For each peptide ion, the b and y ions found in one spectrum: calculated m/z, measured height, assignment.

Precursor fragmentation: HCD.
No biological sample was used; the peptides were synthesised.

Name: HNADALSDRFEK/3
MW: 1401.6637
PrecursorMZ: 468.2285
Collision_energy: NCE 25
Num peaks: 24
147.113 29 y(1)
252.109 26 b(2)
290.166 20 y(4)++
323.146 3 b(3)
355.167 3 b(7)++
391.196 13 y(6)++
423.224 2 y(3)
438.173 29 b(4)
447.738 8 y(7)++
483.256 43 y(8)++
490.731 7 b(9)++
509.210 74 b(5)
540.770 9 y(9)++
564.265 9 b(10)++
576.288 47 y(10)++
579.325 6 y(4)
622.294 13 b(6)
628.786 91 b(11)++
633.310 100 y(11)++
694.352 9 y(5)
781.384 50 y(6)
824.353 5 b(8)
894.468 6 y(7)
965.505 3 y(8)

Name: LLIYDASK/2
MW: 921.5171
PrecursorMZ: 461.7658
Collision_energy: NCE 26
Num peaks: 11
147.113 1 y(1)
227.175 36 b(2)
234.145 4 y(2)
305.182 6 y(3)
340.259 2 b(3)
348.682 4 y(6)++
405.224 1 y(7)++
420.209 7 y(4)
583.272 33 y(5)
696.356 100 y(6)
809.440 19 y(7)

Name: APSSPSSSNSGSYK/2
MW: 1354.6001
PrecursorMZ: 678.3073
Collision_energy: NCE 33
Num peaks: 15
147.113 8 y(1)
169.097 30 b(2)
256.129 13 b(3)
310.176 7 y(2)
343.161 24 b(4)
454.230 5 y(4)
507.230 32 y(10)++
550.746 15 y(11)++
642.789 36 y(13)++
742.337 10 y(7)
829.369 14 y(8)
916.401 19 y(9)
1013.453 100 y(10)
1100.485 30 y(11)
1187.517 44 y(12)

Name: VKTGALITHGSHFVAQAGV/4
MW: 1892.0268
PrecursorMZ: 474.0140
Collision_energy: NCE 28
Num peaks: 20
118.086 100 y(1)
175.108 86 y(2)
228.171 54 b(2)
246.145 12 y(3)
329.218 6 b(3)
401.560 7 b(12)+++
450.582 41 b(13)+++
483.605 49 b(14)+++
507.284 85 b(15)+++
544.309 24 y(6)
549.970 72 b(16)+++
570.361 6 b(6)
573.649 11 b(17)+++
598.660 7 y(18)+++
601.836 58 b(12)++
675.370 56 b(13)++
683.445 7 b(7)
724.904 45 b(14)++
760.423 84 b(15)++
824.452 26 b(16)++

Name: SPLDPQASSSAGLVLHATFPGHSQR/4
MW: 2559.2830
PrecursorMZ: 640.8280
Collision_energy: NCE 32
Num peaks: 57
175.119 8 y(1)
185.092 37 b(2)
264.138 15 y(4)++
298.176 19 b(3)
303.178 2 y(2)
341.175 25 y(6)++
379.856 15 y(10)+++
390.210 21 y(3)
413.203 100 b(4)
414.709 6 y(7)++
417.551 6 y(11)+++
450.574 5 y(12)+++
465.233 4 y(8)++
488.269 4 y(13)+++
500.752 11 y(9)++
507.276 7 y(14)+++
510.256 6 b(5)
527.268 23 y(4)
530.955 5 y(15)+++
559.966 5 y(16)+++
569.281 64 y(10)++
584.290 18 y(5)
588.976 4 y(17)+++
617.987 3 y(18)+++
625.823 26 y(11)++
638.314 27 b(6)
641.666 4 y(19)+++
675.357 24 y(12)++
681.343 72 y(6)
684.352 2 y(20)+++
709.352 26 b(7)
716.703 43 y(21)+++
731.899 9 y(13)++
753.378 2 b(23)+++
755.045 4 y(22)+++
760.410 53 y(14)++
780.904 2 b(16)++
795.929 27 y(15)++
816.423 2 b(17)++
828.411 22 y(7)
839.445 32 y(16)++
866.947 4 b(18)++
882.961 29 y(17)++
926.477 32 y(18)++
929.459 36 y(8)
961.995 39 y(19)++
970.448 4 b(10)
1000.496 42 y(9)
1017.518 8 b(21)++
1026.025 7 y(20)++
1041.485 2 b(11)
1074.551 2 y(21)++
1098.506 9 b(12)
1137.555 24 y(10)
1211.590 3 b(13)
1250.639 9 y(11)
1349.707 3 y(12)

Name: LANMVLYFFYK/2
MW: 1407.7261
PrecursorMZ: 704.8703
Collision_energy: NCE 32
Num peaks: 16
147.113 18 y(1)
185.128 43 b(2)
299.171 88 b(3)
310.176 38 y(2)
430.212 17 b(4)
457.245 46 y(3)
529.280 8 b(5)
604.313 47 y(4)
642.364 4 b(6)
767.376 60 y(5)
805.428 1 b(7)
880.460 100 y(6)
979.529 68 y(7)
1110.569 23 y(8)
1224.612 24 y(9)
1295.649 12 y(10)